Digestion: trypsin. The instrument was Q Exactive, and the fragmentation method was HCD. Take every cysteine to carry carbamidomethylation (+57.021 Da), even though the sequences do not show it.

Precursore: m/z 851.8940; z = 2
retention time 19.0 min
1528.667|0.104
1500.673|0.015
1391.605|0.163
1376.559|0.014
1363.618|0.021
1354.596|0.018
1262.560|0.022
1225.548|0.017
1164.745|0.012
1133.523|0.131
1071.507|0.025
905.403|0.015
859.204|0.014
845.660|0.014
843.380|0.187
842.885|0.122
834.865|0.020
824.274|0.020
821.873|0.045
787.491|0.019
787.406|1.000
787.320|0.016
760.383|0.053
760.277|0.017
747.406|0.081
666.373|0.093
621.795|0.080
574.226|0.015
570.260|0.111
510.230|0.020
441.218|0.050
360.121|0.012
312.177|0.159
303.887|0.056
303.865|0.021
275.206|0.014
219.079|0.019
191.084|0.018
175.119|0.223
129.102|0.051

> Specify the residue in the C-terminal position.
Arginine, i.e. R.

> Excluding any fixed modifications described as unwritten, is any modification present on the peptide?
No reportable modification.

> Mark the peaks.
* 175.12 = y1
* 312.18 = y2
* 441.22 = y3
* 570.26 = y4
* 621.80 = y10^2
* 219.08 = b2
* 905.40 = b8
* 1133.52 = b10
* 1262.56 = b11
* 1391.61 = b12
* 1528.67 = b13
* 1225.55 = y10-17
* 1354.60 = y11-17
* 191.08 = a2
* 1363.62 = a12
* 1500.67 = a13
* 842.89 = prec-18^2
* 843.38 = prec-17^2

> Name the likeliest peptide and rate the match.
SMLESSNRLDEEHR
Match probability: 99%
Other possibilities: nothing close

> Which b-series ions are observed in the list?
b2, b8, b10, b11, b12 and b13.

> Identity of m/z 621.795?
Assignment for m/z 621.795: y10^2, i.e. the last 10 residues (SSNRLDEEHR), charge 2+.

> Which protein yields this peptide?
Isoform 2 of Dystrobrevin alpha (DTNA, Q9Y4J8-2), residues 365 to 378; it is shared, with other genes numbering 2.